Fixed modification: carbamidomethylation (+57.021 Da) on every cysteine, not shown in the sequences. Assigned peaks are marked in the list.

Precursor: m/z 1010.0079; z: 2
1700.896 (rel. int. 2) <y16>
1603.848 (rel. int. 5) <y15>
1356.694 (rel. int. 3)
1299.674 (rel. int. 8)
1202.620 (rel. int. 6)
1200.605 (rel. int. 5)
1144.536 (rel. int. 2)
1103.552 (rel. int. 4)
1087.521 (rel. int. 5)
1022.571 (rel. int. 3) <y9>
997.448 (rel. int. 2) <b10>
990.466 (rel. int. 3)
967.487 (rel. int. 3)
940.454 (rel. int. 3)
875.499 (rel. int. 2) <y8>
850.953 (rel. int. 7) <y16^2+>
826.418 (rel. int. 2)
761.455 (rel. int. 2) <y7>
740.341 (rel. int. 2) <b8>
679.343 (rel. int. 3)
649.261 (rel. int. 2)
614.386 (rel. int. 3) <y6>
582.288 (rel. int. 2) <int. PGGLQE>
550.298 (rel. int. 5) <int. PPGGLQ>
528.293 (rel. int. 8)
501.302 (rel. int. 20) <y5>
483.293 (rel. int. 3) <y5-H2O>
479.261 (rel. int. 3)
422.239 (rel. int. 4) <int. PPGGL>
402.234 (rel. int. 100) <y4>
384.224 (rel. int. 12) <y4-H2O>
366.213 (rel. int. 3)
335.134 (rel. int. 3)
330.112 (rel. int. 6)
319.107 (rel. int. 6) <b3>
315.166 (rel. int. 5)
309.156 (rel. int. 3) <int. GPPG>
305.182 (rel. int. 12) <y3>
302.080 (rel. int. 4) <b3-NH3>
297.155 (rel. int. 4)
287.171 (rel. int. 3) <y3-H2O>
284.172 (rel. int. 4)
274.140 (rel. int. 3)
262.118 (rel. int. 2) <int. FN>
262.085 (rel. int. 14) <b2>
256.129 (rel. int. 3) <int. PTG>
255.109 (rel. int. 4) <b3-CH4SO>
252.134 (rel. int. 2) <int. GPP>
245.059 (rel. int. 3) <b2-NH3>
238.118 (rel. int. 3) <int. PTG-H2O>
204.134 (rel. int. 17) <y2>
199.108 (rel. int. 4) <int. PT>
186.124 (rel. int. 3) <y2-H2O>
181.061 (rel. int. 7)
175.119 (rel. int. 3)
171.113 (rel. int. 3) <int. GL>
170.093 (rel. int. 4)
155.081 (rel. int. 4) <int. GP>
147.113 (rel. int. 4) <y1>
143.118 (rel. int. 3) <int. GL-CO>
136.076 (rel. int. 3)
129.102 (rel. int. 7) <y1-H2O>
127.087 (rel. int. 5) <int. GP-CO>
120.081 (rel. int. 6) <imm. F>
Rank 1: NM(ox)GPPGGLQEFNFIVPTGK 99%
Mods: oxidation on M2
Formula: C91H139N23O27S
Precursor mass error: +4.0 ppm
Backbone bonds with an ion: 13 of 18
Organism: Homo sapiens
Precursor neutral mass: 2018.001 Da

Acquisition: The sample was obtained from Homo sapiens. The sample: clinical group: histologically normal; time: adult; material: natural killer cells; extract: basic reversed-phase peptide fractionation; method: basic reversed-phase fractionation, LTQ Orbitrap Elite; fraction: 25. Fragmentation | HCD.